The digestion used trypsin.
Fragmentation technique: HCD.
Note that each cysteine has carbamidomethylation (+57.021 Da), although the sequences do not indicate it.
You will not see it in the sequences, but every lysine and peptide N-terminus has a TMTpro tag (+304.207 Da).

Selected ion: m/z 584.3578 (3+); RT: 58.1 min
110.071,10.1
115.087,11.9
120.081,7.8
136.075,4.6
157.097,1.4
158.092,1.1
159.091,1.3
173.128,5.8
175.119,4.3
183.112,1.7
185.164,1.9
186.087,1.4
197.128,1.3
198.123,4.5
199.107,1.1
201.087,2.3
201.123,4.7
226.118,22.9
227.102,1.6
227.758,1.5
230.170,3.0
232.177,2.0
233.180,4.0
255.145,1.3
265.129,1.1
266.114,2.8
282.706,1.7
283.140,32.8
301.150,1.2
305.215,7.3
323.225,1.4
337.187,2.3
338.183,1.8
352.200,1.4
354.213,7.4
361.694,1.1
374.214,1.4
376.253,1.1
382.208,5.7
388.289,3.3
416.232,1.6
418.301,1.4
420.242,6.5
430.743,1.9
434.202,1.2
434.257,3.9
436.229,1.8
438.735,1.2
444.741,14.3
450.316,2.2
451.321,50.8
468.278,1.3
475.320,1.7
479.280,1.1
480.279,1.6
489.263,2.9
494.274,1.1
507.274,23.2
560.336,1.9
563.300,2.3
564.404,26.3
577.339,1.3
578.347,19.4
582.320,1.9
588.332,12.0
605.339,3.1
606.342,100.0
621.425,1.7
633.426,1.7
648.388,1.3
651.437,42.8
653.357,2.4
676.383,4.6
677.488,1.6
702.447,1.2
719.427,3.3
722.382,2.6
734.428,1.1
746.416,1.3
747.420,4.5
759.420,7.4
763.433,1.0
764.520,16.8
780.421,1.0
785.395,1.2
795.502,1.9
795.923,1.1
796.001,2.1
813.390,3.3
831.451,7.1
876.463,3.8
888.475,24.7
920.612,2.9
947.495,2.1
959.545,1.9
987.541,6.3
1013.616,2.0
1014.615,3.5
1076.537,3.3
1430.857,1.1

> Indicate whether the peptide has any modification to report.
None.

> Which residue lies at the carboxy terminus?
K = lysine.

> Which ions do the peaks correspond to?
451.321 is y1+ +K, 564.404 is y2+ +L, 282.706 is y2++, 651.437 is y3+ +S, 764.520 is y4+ +I, 920.612 is y6+ +GV, 420.242 is b1+ +D, 507.274 is b2+ +S, 606.342 is b3+ +V, 831.451 is b5+ +PQ, 888.475 is b6+ +G, 987.541 is b7+ +V, 633.426 is y3-H2O+, 489.263 is b2-H2O+, 588.332 is b3-H2O+, 479.280 is a2+, 959.545 is a7+, 157.097 is int GV, 158.092 is int QG-CO, 173.128 is int IS-CO, 183.112 is int IS-H2O, 186.087 is int QG, 197.128 is int VP, 198.123 is int PQ-CO, 201.123 is int IS, 226.118 is int PQ, 283.140 is int PQG, 382.208 is int VPQG, 305.215 is tag ion

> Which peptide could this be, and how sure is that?
1) DSVPQGVISLK (0.99)

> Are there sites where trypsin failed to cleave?
No site was missed.

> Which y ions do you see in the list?
y1, y2, y3, y4 and y6.